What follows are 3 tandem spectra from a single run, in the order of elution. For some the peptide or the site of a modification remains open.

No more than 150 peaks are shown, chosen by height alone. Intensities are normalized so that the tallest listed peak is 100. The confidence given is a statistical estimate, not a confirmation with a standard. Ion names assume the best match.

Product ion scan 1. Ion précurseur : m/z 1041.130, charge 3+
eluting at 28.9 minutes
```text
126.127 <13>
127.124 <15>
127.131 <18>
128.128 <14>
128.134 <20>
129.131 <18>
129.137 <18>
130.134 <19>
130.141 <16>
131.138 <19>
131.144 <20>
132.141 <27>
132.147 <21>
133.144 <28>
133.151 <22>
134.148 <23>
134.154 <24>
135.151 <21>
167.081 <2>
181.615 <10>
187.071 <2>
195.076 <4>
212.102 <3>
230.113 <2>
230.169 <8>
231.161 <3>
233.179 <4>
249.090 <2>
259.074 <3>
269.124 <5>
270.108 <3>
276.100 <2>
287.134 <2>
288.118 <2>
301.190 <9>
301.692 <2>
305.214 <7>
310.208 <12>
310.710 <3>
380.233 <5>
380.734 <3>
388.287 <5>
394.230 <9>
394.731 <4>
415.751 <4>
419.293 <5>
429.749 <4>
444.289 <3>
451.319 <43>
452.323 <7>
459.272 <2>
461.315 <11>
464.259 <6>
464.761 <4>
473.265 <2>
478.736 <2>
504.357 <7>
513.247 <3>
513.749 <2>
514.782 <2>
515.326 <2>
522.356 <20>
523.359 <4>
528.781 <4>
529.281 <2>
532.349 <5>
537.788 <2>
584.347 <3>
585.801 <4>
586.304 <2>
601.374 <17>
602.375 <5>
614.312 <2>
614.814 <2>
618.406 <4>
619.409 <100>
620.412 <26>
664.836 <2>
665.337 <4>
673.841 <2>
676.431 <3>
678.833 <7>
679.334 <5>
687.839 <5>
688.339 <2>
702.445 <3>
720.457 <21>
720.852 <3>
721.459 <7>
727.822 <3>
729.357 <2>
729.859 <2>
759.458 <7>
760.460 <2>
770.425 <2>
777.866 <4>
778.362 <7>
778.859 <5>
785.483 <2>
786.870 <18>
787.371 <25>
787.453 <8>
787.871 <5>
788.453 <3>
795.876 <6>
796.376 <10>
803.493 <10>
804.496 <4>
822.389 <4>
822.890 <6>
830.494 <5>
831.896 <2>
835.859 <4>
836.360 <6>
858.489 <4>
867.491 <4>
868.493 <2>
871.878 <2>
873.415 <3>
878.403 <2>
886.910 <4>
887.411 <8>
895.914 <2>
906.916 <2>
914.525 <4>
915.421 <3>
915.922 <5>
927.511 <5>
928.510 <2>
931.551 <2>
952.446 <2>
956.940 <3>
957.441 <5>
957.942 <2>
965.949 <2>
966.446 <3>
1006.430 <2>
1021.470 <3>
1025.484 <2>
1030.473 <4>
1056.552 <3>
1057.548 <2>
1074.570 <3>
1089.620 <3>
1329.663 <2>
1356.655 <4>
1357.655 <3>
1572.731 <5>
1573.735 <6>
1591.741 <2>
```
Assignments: 451.32 [y(1) +K(tmtpro)] | 522.36 [y(2) +A] | 619.41 [y(3) +P] | 310.21 [y(3)++] | 720.46 [y(4) +T] | 867.49 [y(5) +M(ox)] | 461.32 [b(1) +(tmtpro)-R] | 231.16 [b(1)++] | 532.35 [b(2) +A] | 478.74 [b(5)++ +S(ph)WA] | 702.45 [y(4)-H2O] | 803.49 [y(5)-CH4SO] | 931.55 [y(6)-CH4SO] | 515.33 [b(2)-NH3] | 601.37 [b(3)-H3PO4] | 301.19 [b(3)-H3PO4++] | 787.45 [b(4)-H3PO4] | 394.23 [b(4)-H3PO4++] | 858.49 [b(5)-H3PO4] | 429.75 [b(5)-H3PO4++] | 1025.48 [b(6)-H2O] | 473.27 [b(6)-H3PO4++] | 513.25 [b(6)-H2O++] | 1074.57 [b(7)-H3PO4] | 537.79 [b(7)-H3PO4++] | 687.84 [b(10)-H3PO4++] | 727.82 [b(10)-H2O++] | 795.88 [b(12)-H3PO4++] | 835.86 [b(12)-H2O++] | 895.91 [b(14)-H3PO4++] | 504.36 [a(2)] | 187.07 [int(GE)] | 249.09 [int(M(ox)T)] | 270.11 [int(ASE-H2O)] | 276.10 [int(QM(ox))] | 288.12 [int(ASE)] | 305.21 [cleaved tag] | 126.13 [reporter] | 127.12 [reporter] | 127.13 [reporter] | 128.13 [reporter] | 128.13 [reporter] | 129.13 [reporter] | 129.14 [reporter] | 130.13 [reporter] | 130.14 [reporter] | 131.14 [reporter] | 131.14 [reporter] | 132.14 [reporter] | 132.15 [reporter] | 133.14 [reporter] | 133.15 [reporter] | 134.15 [reporter] | 134.15 [reporter] | 135.15 [reporter] | 301.69 [b(3)-H3PO4++ isotope] | 310.71 [y(3)++ isotope] | 394.73 [b(4)-H3PO4++ isotope] | 452.32 [y(1) isotope] | 513.75 [b(6)-H2O++ isotope] | 523.36 [y(2) isotope] | 602.38 [b(3)-H3PO4 isotope] | 620.41 [y(3) isotope] | 688.34 [b(10)-H3PO4++ isotope] | 721.46 [y(4) isotope] | 788.45 [b(4)-H3PO4 isotope] | 796.38 [b(12)-H3PO4++ isotope] | 804.50 [y(5)-CH4SO isotope] | 836.36 [b(12)-H2O++ isotope] | 868.49 [y(5) isotope]
Plausible peptides:
1. (tmtpro)-RAS(ph)WASENGETDAEGT(ph)QM(ox)TPAK(tmtpro) (likely)
2. (tmtpro)-RAS(ph)WASENGET(ph)DAEGTQM(ox)TPAK(tmtpro) (long shot)
Protein: General transcription factor 3C polypeptide 1 (GTF3C1, Q12789)
Measured neutral mass: 3120.368 Da

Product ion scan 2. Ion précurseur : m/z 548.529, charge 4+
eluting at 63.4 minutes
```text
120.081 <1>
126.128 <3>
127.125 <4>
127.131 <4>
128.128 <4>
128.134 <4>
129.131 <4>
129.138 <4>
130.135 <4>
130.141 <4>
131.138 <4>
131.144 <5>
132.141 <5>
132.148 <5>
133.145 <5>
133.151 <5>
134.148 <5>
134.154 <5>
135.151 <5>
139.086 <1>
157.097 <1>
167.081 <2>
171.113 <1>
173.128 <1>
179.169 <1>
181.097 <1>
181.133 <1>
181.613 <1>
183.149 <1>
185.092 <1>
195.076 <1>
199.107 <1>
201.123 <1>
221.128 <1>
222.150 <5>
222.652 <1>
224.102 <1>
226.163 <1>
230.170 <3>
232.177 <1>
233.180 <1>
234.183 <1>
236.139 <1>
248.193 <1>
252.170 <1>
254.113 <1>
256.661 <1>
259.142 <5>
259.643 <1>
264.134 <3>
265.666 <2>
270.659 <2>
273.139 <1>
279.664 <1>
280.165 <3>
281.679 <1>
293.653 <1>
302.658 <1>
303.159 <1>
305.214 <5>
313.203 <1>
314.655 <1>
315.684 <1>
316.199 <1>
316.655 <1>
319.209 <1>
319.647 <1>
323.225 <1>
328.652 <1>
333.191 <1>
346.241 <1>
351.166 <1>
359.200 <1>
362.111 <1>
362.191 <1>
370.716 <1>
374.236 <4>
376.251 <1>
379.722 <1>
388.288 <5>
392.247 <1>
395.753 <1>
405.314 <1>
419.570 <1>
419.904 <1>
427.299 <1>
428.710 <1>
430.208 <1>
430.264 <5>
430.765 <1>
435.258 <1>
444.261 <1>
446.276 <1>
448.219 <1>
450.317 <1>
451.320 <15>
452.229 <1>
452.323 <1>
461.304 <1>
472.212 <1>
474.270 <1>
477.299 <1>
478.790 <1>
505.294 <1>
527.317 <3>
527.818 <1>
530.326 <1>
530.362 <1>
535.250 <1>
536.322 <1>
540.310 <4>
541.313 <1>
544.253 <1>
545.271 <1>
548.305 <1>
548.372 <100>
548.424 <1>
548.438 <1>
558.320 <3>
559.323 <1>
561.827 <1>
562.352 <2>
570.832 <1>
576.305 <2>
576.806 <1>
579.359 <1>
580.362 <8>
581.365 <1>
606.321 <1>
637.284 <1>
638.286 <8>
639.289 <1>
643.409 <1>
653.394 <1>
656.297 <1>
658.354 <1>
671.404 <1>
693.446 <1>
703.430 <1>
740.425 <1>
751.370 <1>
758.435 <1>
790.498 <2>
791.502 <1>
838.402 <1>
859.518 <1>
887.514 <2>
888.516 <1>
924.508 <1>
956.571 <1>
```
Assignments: 451.32 [y(1) +K(tmtpro)] | 226.16 [y(1)++] | 580.36 [y(2) +E] | 693.45 [y(3) +L] | 790.50 [y(4) +P] | 395.75 [y(4)++] | 576.31 [y(7)++ +PPS(ph)] | 472.21 [b(1) +(tmtpro)-S(ph)] | 656.30 [b(3) +PS] | 562.35 [y(2)-H2O] | 281.68 [y(2)-H2O++] | 859.52 [y(5)-H3PO4] | 430.26 [y(5)-H3PO4++] | 956.57 [y(6)-H3PO4] | 478.79 [y(6)-H3PO4++] | 527.32 [y(7)-H3PO4++] | 570.83 [y(8)-H3PO4++] | 558.32 [b(3)-H3PO4] | 638.29 [b(3)-H2O] | 671.40 [b(4)-H3PO4] | 751.37 [b(4)-H2O] | 758.44 [b(5)-H3PO4] | 838.40 [b(5)-H2O] | 362.11 [int(PPS(ph))] | 305.21 [cleaved tag] | 126.13 [reporter] | 127.13 [reporter] | 127.13 [reporter] | 128.13 [reporter] | 128.13 [reporter] | 129.13 [reporter] | 129.14 [reporter] | 130.14 [reporter] | 130.14 [reporter] | 131.14 [reporter] | 131.14 [reporter] | 132.14 [reporter] | 132.15 [reporter] | 133.15 [reporter] | 133.15 [reporter] | 134.15 [reporter] | 134.15 [reporter] | 135.15 [reporter] | 430.77 [y(5)-H3PO4++ isotope] | 452.32 [y(1) isotope] | 527.82 [y(7)-H3PO4++ isotope] | 559.32 [b(3)-H3PO4 isotope] | 576.81 [y(7)++ isotope] | 581.37 [y(2) isotope] | 639.29 [b(3)-H2O isotope] | 791.50 [y(4) isotope]
Plausible peptides:
1. (tmtpro)-S(ph)PSLSPSPPS(ph)PLEK(tmtpro) (very likely)
Calculated mass: 2190.0872 Da
Protein: Microtubule-associated protein 1B (MAP1B, P46821)
Measured neutral mass: 2190.087 Da

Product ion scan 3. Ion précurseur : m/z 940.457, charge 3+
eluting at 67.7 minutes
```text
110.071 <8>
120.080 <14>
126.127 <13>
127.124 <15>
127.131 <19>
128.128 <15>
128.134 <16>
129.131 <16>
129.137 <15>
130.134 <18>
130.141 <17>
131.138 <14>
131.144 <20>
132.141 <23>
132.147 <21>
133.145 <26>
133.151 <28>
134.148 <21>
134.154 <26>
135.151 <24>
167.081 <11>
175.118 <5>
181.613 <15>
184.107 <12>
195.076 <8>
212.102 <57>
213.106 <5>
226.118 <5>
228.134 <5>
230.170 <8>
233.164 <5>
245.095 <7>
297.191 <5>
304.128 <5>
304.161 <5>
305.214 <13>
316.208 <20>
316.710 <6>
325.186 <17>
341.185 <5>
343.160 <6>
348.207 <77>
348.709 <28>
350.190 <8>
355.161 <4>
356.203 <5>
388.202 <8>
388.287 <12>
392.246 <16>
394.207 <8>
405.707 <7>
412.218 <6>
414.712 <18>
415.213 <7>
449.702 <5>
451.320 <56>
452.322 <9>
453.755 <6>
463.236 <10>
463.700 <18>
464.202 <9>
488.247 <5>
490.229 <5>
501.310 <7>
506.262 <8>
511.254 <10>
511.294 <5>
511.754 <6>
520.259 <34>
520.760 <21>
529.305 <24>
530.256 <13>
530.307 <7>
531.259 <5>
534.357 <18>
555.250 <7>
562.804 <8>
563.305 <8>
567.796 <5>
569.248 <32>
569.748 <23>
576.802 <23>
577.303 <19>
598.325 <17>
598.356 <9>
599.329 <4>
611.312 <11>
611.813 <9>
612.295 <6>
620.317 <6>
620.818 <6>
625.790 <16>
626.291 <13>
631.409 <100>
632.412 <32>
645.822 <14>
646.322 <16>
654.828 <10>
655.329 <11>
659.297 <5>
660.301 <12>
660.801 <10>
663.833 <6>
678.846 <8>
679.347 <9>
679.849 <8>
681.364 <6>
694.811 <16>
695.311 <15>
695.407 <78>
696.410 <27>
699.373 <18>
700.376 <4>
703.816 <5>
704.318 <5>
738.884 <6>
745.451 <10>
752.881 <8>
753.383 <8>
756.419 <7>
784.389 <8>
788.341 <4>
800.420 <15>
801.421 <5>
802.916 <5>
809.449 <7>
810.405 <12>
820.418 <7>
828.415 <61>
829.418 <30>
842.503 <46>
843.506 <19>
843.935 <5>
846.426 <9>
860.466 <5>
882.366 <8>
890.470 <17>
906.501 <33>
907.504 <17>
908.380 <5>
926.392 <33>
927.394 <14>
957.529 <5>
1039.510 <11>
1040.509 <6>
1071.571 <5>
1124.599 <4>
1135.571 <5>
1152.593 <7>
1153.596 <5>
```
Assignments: 451.32 [y(1) +K(tmtpro)] | 598.36 [y(2) +M(ox)] | 695.41 [y(3) +P] | 348.21 [y(3)++] | 809.45 [y(4) +N] | 906.50 [y(5) +P] | 453.76 [y(5)++] | 1135.57 [y(7) +ND] | 392.25 [b(1) +(tmtpro)-S] | 529.31 [b(2) +H] | 926.39 [b(5) +S(ph)TE] | 463.70 [b(5)++] | 569.25 [b(7)++ +PN] | 625.79 [b(8)++ +L] | 534.36 [y(2)-CH4SO] | 631.41 [y(3)-CH4SO] | 316.21 [y(3)-CH4SO++] | 745.45 [y(4)-CH4SO] | 842.50 [y(5)-CH4SO] | 957.53 [y(6)-CH4SO] | 1071.57 [y(7)-CH4SO] | 511.29 [b(2)-H2O] | 598.33 [b(3)-H3PO4] | 699.37 [b(4)-H3PO4] | 350.19 [b(4)-H3PO4++] | 828.42 [b(5)-H3PO4] | 908.38 [b(5)-H2O] | 414.71 [b(5)-H3PO4++] | 463.24 [b(6)-H3PO4++] | 1039.51 [b(7)-H3PO4] | 520.26 [b(7)-H3PO4++] | 1152.59 [b(8)-H3PO4] | 576.80 [b(8)-H3PO4++] | 620.32 [b(9)-H3PO4++] | 660.30 [b(9)-H2O++] | 663.83 [b(10)-H3PO4++] | 703.82 [b(10)-H2O++] | 501.31 [a(2)] | 184.11 [int(PN-CO)] | 212.10 [int(PN)] | 228.13 [int(NL)] | 245.10 [int(PM(ox))] | 325.19 [int(PNL)] | 343.16 [int(LND)] | 412.22 [int(PNLS)] | 490.23 [int(FLND)] | 646.32 [int(PNLSSF)] | 110.07 [imm(H)] | 120.08 [imm(F)] | 305.21 [cleaved tag] | 126.13 [reporter] | 127.12 [reporter] | 127.13 [reporter] | 128.13 [reporter] | 128.13 [reporter] | 129.13 [reporter] | 129.14 [reporter] | 130.13 [reporter] | 130.14 [reporter] | 131.14 [reporter] | 131.14 [reporter] | 132.14 [reporter] | 132.15 [reporter] | 133.15 [reporter] | 133.15 [reporter] | 134.15 [reporter] | 134.15 [reporter] | 135.15 [reporter] | 213.11 [int(PN) isotope] | 316.71 [y(3)-CH4SO++ isotope] | 348.71 [y(3)++ isotope] | 415.21 [b(5)-H3PO4++ isotope] | 452.32 [y(1) isotope] | 464.20 [b(5)++ isotope] | 520.76 [b(7)-H3PO4++ isotope] | 530.31 [b(2) isotope] | 569.75 [b(7)++ isotope] | 577.30 [b(8)-H3PO4++ isotope] | 599.33 [b(3)-H3PO4 isotope] | 620.82 [b(9)-H3PO4++ isotope] | 626.29 [b(8)++ isotope] | 632.41 [y(3)-CH4SO isotope] | 660.80 [b(9)-H2O++ isotope] | 696.41 [y(3) isotope] | 700.38 [b(4)-H3PO4 isotope] | 704.32 [b(10)-H2O++ isotope] | 829.42 [b(5)-H3PO4 isotope] | 843.51 [y(5)-CH4SO isotope] | 907.50 [y(5) isotope] | 927.39 [b(5) isotope] | 1040.51 [b(7)-H3PO4 isotope] | 1153.60 [b(8)-H3PO4 isotope]
Plausible peptides:
1. (tmtpro)-SHS(ph)TEPNLSSFLNDPNPM(ox)K(tmtpro) (very likely)
2. (tmtpro)-SHST(ph)EPNLSSFLNDPNPM(ox)K(tmtpro) (long shot)
Calculated mass: 2818.3494 Da
Protein: LIM and calponin homology domains-containing protein 1 (LIMCH1, Q9UPQ0)
Measured neutral mass: 2818.349 Da

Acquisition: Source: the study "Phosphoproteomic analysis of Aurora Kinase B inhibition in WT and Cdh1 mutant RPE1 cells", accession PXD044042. Source species: Homo sapiens. Urea lysis, reduction/alkylation, LysC/trypsin digestion, TMT16 labelling, pooling, Fe-NTA phosphopeptide enrichment, StageTip desalting; hrMS2 on Orbitrap Eclipse (flow-through fractionated by basic reverse phase for RTS-SPS-MS3). The peptides result from digestion with trypsin. Instrument = Orbitrap Eclipse; fragmentation = HCD.